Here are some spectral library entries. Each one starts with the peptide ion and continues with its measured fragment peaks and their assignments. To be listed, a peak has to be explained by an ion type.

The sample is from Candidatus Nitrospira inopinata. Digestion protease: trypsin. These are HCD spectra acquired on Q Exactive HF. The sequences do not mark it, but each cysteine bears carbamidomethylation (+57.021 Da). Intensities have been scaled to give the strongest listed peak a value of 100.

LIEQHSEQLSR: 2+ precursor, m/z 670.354
101.072 ... 6 (imm Q), 110.072 ... 26 (imm H), 175.119 ... 19 (y1), 199.181 ... 100 (a2), 225.099 ... 6 (int(HS)), 227.176 ... 52 (b2),
240.098 ... 11 (int(EQ-H2O)), 243.135 ... 7 (int(IE)), 245.124 ... 4 (y2-NH3), 258.109 ... 8 (int(EQ)), 262.152 ... 16 (y2), 356.219 ... 13 (b3),
371.193 ... 4 (int(IEQ)), 375.236 ... 10 (y3), 377.157 ... 5 (int(EQH-H2O)), 395.169 ... 10 (int(EQH)), 419.712 ... 10 (y7-H2O(2+)), 428.718 ... 42 (y7(2+)),
483.742 ... 28 (y8-H2O(2+)), 484.236 ... 25 (y8-NH3(2+)), 492.747 ... 7 (y8(2+)), 503.295 ... 20 (y4), 548.264 ... 45 (y9-H2O(2+)), 557.269 ... 28 (y9(2+)),
593.342 ... 10 (a5), 604.803 ... 3 (y10-H2O(2+)), 605.300 ... 4 (y10-NH3(2+)), 613.811 ... 25 (y10(2+)), 621.337 ... 9 (b5), 632.338 ... 22 (y5),
661.350 ... 10 (parent-H2O(2+)), 661.844 ... 14 (parent-NH3(2+)), 701.361 ... 4 (y6-H2O), 719.370 ... 96 (y6), 838.418 ... 6 (y7-H2O), 839.409 ... 4 (y7-NH3),
856.429 ... 90 (y7), 966.479 ... 7 (y8-H2O), 967.462 ... 9 (y8-NH3), 984.488 ... 33 (y8), 1095.519 ... 12 (y9-H2O), 1096.508 ... 8 (y9-NH3),
1113.530 ... 64 (y9)
Certainty: firm, 99%

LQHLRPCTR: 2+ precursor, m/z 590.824
86.097 ... 36 (imm L/I), 110.072 ... 81 (imm H), 112.088 ... 17 (imm R-NH3), 157.109 ... 6 (y1-H2O), 158.093 ... 6 (y1-NH3), 175.119 ... 100 (y1),
225.124 ... 12 (b2-NH3), 242.150 ... 19 (b2), 251.150 ... 9 (int(HL)), 379.210 ... 33 (b3), 401.722 ... 7 (y6(2+)), 461.738 ... 78 (y7-NH3(2+)),
470.252 ... 25 (y7(2+)), 492.294 ... 6 (b4), 516.223 ... 9 (y4-NH3), 525.769 ... 8 (y8-NH3(2+)), 533.251 ... 52 (y4), 534.283 ... 7 (y8(2+)),
631.366 ... 8 (b5-NH3), 648.394 ... 17 (b5), 672.325 ... 24 (y5-NH3), 689.354 ... 8 (y5), 785.410 ... 32 (y6-NH3), 802.441 ... 6 (y6),
922.468 ... 34 (y7-NH3), 978.533 ... 9 (a8), 988.523 ... 6 (b8-H2O), 1006.521 ... 8 (b8)
Certainty: firm, 99%

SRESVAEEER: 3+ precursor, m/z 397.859
84.045 ... 31 (imm E-H2O), 102.055 ... 37 (imm E), 112.087 ... 5 (imm R-NH3), 158.093 ... 11 (y1-NH3), 173.092 ... 23 (int(AE-CO)), 175.119 ... 63 (y1),
201.087 ... 18 (int(AE)), 221.606 ... 6 (b4-H2O(2+)), 227.114 ... 15 (b2-NH3), 241.082 ... 8 (int(EE-H2O)), 244.141 ... 9 (b2), 259.093 ... 5 (int(EE)),
286.151 ... 9 (y2-H2O), 287.136 ... 8 (y2-NH3), 304.162 ... 70 (y2), 345.188 ... 8 (a3), 356.156 ... 4 (b3-NH3), 373.184 ... 14 (b3),
415.194 ... 14 (y3-H2O), 416.176 ... 5 (y3-NH3), 432.221 ... 35 (a4), 433.204 ... 79 (y3), 442.205 ... 28 (b4-H2O), 460.216 ... 100 (b4),
531.290 ... 75 (a5), 541.273 ... 6 (b5-H2O), 544.237 ... 37 (y4-H2O), 559.284 ... 79 (b5), 562.248 ... 87 (y4), 602.326 ... 15 (a6),
630.322 ... 31 (b6), 633.285 ... 88 (y5), 759.362 ... 5 (b7)
Certainty: firm, 99%

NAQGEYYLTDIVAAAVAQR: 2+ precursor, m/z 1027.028
158.093 ... 18 (a2), 175.120 ... 49 (y1), 186.088 ... 26 (b2), 200.104 ... 11 (int(AQ)), 297.120 ... 19 (b3-NH3), 314.147 ... 35 (b3),
315.131 ... 19 (int(QGE)), 350.136 ... 10 (int(GEY)), 371.167 ... 10 (b4), 374.216 ... 27 (y3), 473.284 ... 24 (y4), 483.183 ... 16 (b5-NH3),
500.212 ... 11 (b5), 544.322 ... 30 (y5), 615.360 ... 31 (y6), 646.248 ... 15 (b6-NH3), 686.397 ... 51 (y7), 785.465 ... 51 (y8),
809.313 ... 13 (b7-NH3), 898.549 ... 41 (y9), 1013.576 ... 46 (y10), 1018.506 ... 13 (parent-NH3(2+)), 1114.625 ... 100 (y11), 1227.710 ... 83 (y12),
1390.775 ... 74 (y13), 1553.838 ... 57 (y14), 1682.870 ... 7 (y15), 1683.878 ... 9 (y15 13C), 1739.901 ... 39 (y16)
Certainty: firm, 99%

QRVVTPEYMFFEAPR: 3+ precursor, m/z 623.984
136.076 ... 78 (imm Y), 158.093 ... 4 (y1-NH3), 175.119 ... 24 (y1), 199.108 ... 9 (int(TP)), 227.103 ... 18 (int(PE)), 255.146 ... 25 (y2-NH3),
267.150 ... 11 (int(FF-CO)), 272.172 ... 21 (y2), 277.119 ... 5 (int(FE)), 285.168 ... 4 (b2), 295.145 ... 6 (int(FF)), 326.184 ... 6 (y3-NH3),
332.201 ... 3 (b6-H2O(2+)), 341.207 ... 3 (b6(2+)), 343.210 ... 42 (y3), 384.237 ... 3 (b3), 390.167 ... 8 (int(PEY)), 405.728 ... 7 (b7(2+)),
454.241 ... 6 (y4-H2O), 455.309 ... 4 (a4), 472.253 ... 47 (y4), 483.306 ... 10 (b4), 487.260 ... 11 (b8(2+)), 556.358 ... 5 (a5),
566.343 ... 14 (b5-H2O), 584.353 ... 33 (b5), 619.321 ... 84 (y5), 766.390 ... 100 (y6), 782.454 ... 14 (a7), 793.422 ... 4 (b7-NH3),
810.449 ... 100 (b7), 897.430 ... 36 (y7), 945.518 ... 14 (a8), 955.496 ... 3 (b8-H2O), 973.512 ... 48 (b8), 1060.493 ... 20 (y8),
1076.559 ... 16 (a9), 1104.553 ... 22 (b9), 1189.539 ... 4 (y9), 1223.627 ... 4 (a10), 1251.621 ... 4 (b10)
Certainty: firm, 99%

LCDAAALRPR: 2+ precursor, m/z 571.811
86.097 ... 64 (imm L/I), 112.087 ... 15 (imm R-NH3), 133.043 ... 9 (imm C(cam)), 158.093 ... 6 (y1-NH3), 175.119 ... 55 (y1), 246.128 ... 9 (a2),
255.145 ... 6 (y2-NH3), 272.172 ... 22 (y2), 274.122 ... 16 (b2), 276.065 ... 13 (int(CD)), 347.103 ... 10 (int(CDA)), 377.738 ... 100 (y7(2+)),
389.149 ... 16 (b3), 411.248 ... 5 (y3-NH3), 435.251 ... 15 (y8(2+)), 460.183 ... 5 (b4), 506.755 ... 5 (y9-NH3(2+)), 515.268 ... 50 (y9(2+)),
524.331 ... 10 (y4-NH3), 541.360 ... 6 (y4), 595.368 ... 16 (y5-NH3), 612.395 ... 11 (y5), 666.406 ... 15 (y6-NH3), 683.432 ... 11 (y6),
737.443 ... 10 (y7-NH3), 754.469 ... 10 (y7), 852.471 ... 24 (y8-NH3), 869.496 ... 18 (y8), 871.447 ... 7 (b8), 1012.500 ... 6 (y9-NH3)
Certainty: firm, 99%